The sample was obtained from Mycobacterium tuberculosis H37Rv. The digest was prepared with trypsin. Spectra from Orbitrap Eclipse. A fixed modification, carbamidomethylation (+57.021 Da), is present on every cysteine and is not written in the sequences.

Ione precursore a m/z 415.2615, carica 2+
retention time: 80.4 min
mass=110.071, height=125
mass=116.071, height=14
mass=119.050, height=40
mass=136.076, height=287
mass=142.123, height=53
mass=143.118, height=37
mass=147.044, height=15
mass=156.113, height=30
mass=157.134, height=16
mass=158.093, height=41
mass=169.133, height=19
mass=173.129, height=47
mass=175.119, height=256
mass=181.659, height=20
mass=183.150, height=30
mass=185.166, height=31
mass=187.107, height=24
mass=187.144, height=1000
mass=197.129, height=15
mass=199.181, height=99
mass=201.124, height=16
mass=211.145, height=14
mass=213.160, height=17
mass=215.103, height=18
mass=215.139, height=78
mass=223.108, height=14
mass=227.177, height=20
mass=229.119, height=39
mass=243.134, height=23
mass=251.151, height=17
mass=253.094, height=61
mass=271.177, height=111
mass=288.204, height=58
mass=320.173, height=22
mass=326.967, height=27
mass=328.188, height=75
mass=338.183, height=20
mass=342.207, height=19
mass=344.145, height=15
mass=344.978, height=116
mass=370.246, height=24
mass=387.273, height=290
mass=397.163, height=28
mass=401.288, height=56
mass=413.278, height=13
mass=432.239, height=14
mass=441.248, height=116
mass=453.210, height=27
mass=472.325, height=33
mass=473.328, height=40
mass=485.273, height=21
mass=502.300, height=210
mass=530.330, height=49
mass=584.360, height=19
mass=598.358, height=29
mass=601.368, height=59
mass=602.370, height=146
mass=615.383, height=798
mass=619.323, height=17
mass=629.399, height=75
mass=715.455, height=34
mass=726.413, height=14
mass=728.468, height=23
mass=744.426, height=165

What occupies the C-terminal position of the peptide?
Arginine [R].

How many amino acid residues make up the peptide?
7 amino acid residues.

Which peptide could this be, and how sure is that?
#1 TILDVIR: firm, 99%

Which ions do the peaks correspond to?
158.093 (y1-NH3) | 175.119 (y1) | 185.166 (int(VI-CO)) | 187.107 (int(DV-CO)) | 187.144 (a2) | 197.129 (b2-H2O) | 199.181 (int(IL-CO)) | 201.124 (int(LD-CO)) | 213.160 (int(VI)) | 215.103 (int(DV)) | 215.139 (b2) | 227.177 (int(IL)) | 229.119 (int(LD)) | 271.177 (y2-NH3) | 288.204 (y2) | 328.188 (int(LDV)) | 370.246 (y3-NH3) | 387.273 (y3) | 485.273 (y4-NH3) | 502.300 (y4) | 598.358 (y5-NH3) | 615.383 (y5) | 728.468 (y6)
Probably mixed in: YSLHDVELLR [z=3] - 401.288 (y3) | 530.330 (y4) | 629.399 (y5) | 744.426 (y6)